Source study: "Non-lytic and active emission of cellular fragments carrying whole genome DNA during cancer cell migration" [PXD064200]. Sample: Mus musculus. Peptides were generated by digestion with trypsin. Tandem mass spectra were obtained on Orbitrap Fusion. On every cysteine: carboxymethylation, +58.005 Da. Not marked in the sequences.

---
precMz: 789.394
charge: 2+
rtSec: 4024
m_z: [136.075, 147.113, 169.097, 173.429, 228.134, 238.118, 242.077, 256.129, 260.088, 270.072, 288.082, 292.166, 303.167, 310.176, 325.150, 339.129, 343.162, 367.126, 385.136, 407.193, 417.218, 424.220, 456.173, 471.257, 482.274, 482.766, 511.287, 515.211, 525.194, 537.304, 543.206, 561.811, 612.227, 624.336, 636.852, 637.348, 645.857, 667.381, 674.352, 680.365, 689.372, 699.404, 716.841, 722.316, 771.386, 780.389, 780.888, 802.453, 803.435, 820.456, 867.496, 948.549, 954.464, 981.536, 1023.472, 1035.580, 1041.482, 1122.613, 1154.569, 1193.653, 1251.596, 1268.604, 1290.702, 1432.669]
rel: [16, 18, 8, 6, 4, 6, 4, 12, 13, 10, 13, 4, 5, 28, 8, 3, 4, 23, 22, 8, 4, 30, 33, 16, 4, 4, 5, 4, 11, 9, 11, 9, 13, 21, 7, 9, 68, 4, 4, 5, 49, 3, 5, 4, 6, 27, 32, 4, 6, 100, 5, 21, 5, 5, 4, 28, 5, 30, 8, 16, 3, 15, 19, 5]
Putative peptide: [Formyl]-GDSPASSKPVSINYK
How sure: 90%
Modified residues: formylation on the N-terminus
Molecular formula: C68H108N18O25
Monoisotopic mass: 1576.7733 Da
Share of listed intensity explained: 92%
Cleavages seen: 12 of 14
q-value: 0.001
Species: Mus musculus
Stretches of unproven order: G1-D2, P9-V10
Labelled peaks: imm(Y) = 136.08 | y1 = 147.11 | int PA = 169.10 | int IN = 228.13 | int SPA-H2O = 238.12 | int SPA = 256.13 | a3 = 260.09 | b3-H2O = 270.07 | b3 = 288.08 | y2-H2O = 292.17 | int SSK = 303.17 | y2 = 310.18 | int SPAS = 343.16 | b4-H2O = 367.13 | b4 = 385.14 | y3-NH3 = 407.19 | y3 = 424.22 | b5 = 456.17 | int PASSK = 471.26 | int PVSIN = 511.29 | a6 = 515.21 | b6-H2O = 525.19 | y4 = 537.30 | b6 = 543.21 | y10^2 = 561.81 | b7-H2O = 612.23 | y5 = 624.34 | y12-H2O^2 = 636.85 | y12-NH3^2 = 637.35 | y12^2 = 645.86 | int PVSINY = 674.35 | y13-H2O^2 = 680.37 | y13^2 = 689.37 | precursor-H2O^2 = 780.39 | precursor-NH3^2 = 780.89 | y7-H2O = 802.45 | y7-NH3 = 803.44 | y7 = 820.46 | y8 = 948.55 | b10 = 954.46 | b11-H2O = 1023.47 | y9 = 1035.58 | b11 = 1041.48 | y10 = 1122.61 | b12 = 1154.57 | y11 = 1193.65 | b13-NH3 = 1251.60 | b13 = 1268.60 | y12 = 1290.70